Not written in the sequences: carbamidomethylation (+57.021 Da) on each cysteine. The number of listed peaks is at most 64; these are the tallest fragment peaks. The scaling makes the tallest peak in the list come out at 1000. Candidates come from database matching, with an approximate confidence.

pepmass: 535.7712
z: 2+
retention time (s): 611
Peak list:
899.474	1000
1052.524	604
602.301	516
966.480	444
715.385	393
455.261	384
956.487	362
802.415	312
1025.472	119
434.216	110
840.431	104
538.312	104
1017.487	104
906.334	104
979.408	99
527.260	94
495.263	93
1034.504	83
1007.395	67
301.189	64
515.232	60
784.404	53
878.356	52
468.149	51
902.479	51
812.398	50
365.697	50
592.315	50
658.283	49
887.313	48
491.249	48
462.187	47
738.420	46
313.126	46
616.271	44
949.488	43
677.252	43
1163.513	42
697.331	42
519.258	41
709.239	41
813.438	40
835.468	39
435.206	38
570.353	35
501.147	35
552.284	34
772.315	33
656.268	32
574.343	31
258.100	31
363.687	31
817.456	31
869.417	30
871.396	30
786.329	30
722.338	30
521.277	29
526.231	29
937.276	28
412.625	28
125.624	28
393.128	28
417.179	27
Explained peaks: 899.47 [y9]; 602.30 [y6]; 715.39 [y7]; 455.26 [y5]; 956.49 [y10]; 802.42 [y8]; 527.26 [prec-NH3 2+]; 301.19 [y3]; 784.40 [y8-H2O]; 738.42 [y8-CH4SO]; 616.27 [b6]; 835.47 [y9-CH4SO]; 552.28 [b6-CH4SO]
First choice: NGPSLM[Oxidation]PGGPK
How sure: near certain
Other contenders: n/a
Mods: oxidation on M6
Chemical formula: C45H75N13O15S
Precursor mass error: +4.9 ppm
Explained intensity: 49%
Precursor neutral mass: 1069.528 Da
Order taken from the database: P7-G8, G9-K11

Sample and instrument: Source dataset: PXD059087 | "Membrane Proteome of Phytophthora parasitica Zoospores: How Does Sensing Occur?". The sample comes from Phytophthora nicotianae. Conditions of this sample: material: zoospore flagella membrane fraction; time: zoospore stage; medium: V8 liquid medium, then 2% water agar for 7 days, zoospores released in water; extract: membrane-enriched (Mem-PER), SDS-PAGE gel band in-gel tryptic digest. Protease used: trypsin. Instrument of acquisition: timsTOF Pro.